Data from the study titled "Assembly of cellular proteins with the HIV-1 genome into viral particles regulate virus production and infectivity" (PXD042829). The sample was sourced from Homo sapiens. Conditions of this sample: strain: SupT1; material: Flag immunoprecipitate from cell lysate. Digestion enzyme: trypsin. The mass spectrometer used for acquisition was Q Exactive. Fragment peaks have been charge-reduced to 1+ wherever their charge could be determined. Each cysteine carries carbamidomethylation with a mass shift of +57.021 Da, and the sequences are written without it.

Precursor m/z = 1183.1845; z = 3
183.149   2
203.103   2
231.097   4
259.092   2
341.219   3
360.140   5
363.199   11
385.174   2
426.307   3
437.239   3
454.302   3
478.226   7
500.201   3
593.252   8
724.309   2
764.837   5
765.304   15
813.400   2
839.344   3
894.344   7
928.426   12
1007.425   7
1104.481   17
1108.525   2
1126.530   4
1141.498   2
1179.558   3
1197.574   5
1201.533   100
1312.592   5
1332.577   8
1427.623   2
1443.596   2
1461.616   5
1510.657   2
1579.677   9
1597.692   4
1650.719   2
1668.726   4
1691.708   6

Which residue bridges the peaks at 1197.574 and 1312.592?
Between the peaks lies a gap of 115.018, matching aspartate (D), for which the residue mass is 115.027.

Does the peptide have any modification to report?
No.

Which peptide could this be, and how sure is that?
LGLGIDEDDPTADDTSAAVTEEMPPLEGDDDTSR
ID confidence: 99%

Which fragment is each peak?
203.103 is TE-CO internal; 231.097 is TE internal; 259.092 is EE internal; 341.219 is b_4+; 360.140 is TEE internal; 363.199 is y_3+; 385.174 is DPTA internal; 426.307 is a_5+; 437.239 is PPLE internal; 454.302 is b_5+; 478.226 is y_4+; 500.201 is PTADD internal; 593.252 is y_5+; 765.304 is y_7+; 813.400 is b_8+; 894.344 is y_8+; 928.426 is b_9+; 1007.425 is y_9+; 1104.481 is y_10+; 1108.525 is b_11-H2O+; 1126.530 is b_11+; 1179.558 is b_12-H2O+; 1197.574 is b_12+; 1201.533 is y_11+; 1312.592 is b_13+; 1332.577 is y_12+; 1427.623 is b_14+; 1443.596 is y_13-H2O+; 1461.616 is y_13+; 1510.657 is b_15-H2O+; 1597.692 is b_16-H2O+; 1668.726 is b_17-H2O+; 1691.708 is y_15+

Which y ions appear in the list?
y3, y4, y5, y7, y8, y9, y10, y11, y12, y13 and y15.